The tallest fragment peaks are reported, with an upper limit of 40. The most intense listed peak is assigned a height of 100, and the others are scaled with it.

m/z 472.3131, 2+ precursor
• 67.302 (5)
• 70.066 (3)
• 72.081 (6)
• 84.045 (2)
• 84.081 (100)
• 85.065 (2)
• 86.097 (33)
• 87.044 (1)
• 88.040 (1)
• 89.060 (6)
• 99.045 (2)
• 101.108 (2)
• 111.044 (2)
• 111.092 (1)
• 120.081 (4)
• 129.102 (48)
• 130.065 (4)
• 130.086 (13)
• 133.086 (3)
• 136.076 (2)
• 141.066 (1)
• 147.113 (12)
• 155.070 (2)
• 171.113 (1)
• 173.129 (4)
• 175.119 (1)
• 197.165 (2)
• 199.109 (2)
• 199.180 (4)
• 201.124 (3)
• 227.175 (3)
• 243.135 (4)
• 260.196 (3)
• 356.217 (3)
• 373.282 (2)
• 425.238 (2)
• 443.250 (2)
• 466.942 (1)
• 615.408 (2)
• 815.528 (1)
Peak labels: 147.113: y1 | 260.196: y2 | 373.282: y3 | 615.408: y5 | 815.528: y7 | 129.102: y1-H2O | 130.086: y1-NH3 | 199.109: b2-NH3 | 101.108: a1 | 356.217: internal IIE | 443.250: internal SIIE | 84.045: Imm-E-H2O | 84.081: Imm-K-NH3 | 86.097: Imm-L/I
Putative peptide: KSIIELLK
Certainty: 0.99
PTMs: none | Molecular formula: C44H82N10O12 | Monoisotopic mass: 942.6114 Da | Intensity explained: 76% | Organism: Priestia megaterium | Precursor neutral mass: 942.612 Da | Order not fixed by the main ion series: S2-I3, I4-E5

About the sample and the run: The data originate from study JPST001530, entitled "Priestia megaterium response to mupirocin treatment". The sample originates from Priestia megaterium NBRC 15308 = ATCC 14581. Recorded for this sample: strain: NBRC 15308 (ATCC 14581). Protease used: trypsin. The instrument in this experiment was Q Exactive.